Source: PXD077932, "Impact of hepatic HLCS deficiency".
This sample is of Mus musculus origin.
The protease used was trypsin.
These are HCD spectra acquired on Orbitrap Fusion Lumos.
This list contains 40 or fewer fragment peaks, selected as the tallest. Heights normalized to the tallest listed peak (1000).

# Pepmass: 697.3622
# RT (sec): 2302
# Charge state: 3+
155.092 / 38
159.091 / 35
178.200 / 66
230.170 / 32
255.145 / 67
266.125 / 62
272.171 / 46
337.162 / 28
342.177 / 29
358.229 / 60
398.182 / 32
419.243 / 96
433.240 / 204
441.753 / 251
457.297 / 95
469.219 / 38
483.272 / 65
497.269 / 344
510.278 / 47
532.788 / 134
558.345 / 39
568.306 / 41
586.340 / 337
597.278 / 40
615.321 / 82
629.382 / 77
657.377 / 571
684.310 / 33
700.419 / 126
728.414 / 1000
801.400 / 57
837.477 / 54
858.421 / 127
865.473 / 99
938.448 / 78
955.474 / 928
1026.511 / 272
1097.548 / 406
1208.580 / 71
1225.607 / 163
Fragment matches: 272.171 (y2+ +PR); 615.321 (y6+); 801.400 (y7+ +W); 858.421 (y8+ +G); 955.474 (y9+ +P); 1026.511 (y10+ +A); 1097.548 (y11+ +A); 1225.607 (y12+ +Q); 358.229 (b2+ +[TMT6plex]-GA); 457.297 (b3+ +V); 586.340 (b4+ +E); 657.377 (b5+ +A); 728.414 (b6+ +A); 865.473 (b7+ +H); 433.240 (b7++); 497.269 (b8++ +Q); 532.788 (b9++ +A); 568.306 (b10++ +A); 255.145 (y2-NH3+); 342.177 (y3-NH3+); 938.448 (y9-NH3+); 1208.580 (y12-NH3+); 558.345 (a4+); 629.382 (a5+); 700.419 (a6+); 837.477 (a7+); 266.125 (int HQ); 337.162 (int AHQ); 398.182 (int PGWG); 469.219 (int PGWGA); 597.278 (int PGWGAQ); 159.091 (imm. W); 230.170 (intact tag)
Peptide call: [TMT6plex]-GAVEAAHQAAPGWGAQSPR, secure, 99%
Modifications: a TMT 6/10/11-plex tag on the N-terminus
Formula: C88[13C]4H141N28[15N]O27
Precursor mass error: -0.4 ppm
Explained intensity: 91%
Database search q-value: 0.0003
Source protein: Aldehyde dehydrogenase family 16 member A1 (Aldh16a1, Q571I9)
Protein positions: 568-586
Organism: Mus musculus
Order taken from the database: G1-A2, G14-S17, P18-R19